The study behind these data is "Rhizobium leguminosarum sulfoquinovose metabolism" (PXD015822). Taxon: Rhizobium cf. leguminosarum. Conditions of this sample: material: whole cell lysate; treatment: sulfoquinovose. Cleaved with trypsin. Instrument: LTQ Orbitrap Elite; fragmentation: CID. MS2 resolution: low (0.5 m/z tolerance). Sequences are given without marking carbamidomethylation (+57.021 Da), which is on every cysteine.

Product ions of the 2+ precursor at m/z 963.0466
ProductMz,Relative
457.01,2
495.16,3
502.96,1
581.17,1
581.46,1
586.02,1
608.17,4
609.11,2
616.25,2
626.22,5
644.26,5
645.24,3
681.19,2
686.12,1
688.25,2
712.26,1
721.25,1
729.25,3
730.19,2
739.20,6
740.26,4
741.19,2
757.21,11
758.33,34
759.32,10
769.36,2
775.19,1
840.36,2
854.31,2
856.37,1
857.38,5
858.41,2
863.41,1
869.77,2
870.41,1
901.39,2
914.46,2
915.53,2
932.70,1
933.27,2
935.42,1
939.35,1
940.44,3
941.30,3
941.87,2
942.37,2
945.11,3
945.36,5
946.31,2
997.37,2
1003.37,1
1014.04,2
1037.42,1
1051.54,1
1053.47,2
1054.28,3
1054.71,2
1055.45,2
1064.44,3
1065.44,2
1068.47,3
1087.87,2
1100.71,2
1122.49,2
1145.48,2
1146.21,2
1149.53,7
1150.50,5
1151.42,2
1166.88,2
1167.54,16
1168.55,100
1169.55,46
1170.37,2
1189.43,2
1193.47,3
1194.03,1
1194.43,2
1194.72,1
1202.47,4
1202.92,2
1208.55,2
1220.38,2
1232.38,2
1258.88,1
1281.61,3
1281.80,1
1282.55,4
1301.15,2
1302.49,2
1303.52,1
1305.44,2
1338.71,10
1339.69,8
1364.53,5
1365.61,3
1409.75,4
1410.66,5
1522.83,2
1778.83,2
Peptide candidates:
  MSALLAGLPITVPGTTINR (prob. 0.99)
Modified residues: none | Chemical formula: C85H149N23O25S | Theoretical neutral mass: 1924.0816 Da | Intensity explained: 62% | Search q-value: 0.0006 | Measured neutral mass: 1924.079 Da | Order taken from the database: M1-L4, P9-T11, P13-R19
Fragment assignments:
a7 616.25
b7-H2O 626.22
a8 729.25
b8-H2O 739.20
b8 757.21
y7 758.33
y7 13C 759.32
y8 857.38
y8 13C 858.41
y9-H2O 940.44
b11 1068.47
b12-H2O 1149.53
b12 1167.54
y11 1168.55
y11 13C 1169.55
y12 1281.61
y13 1338.71
y13 13C 1339.69
y14 1409.75
y15 1522.83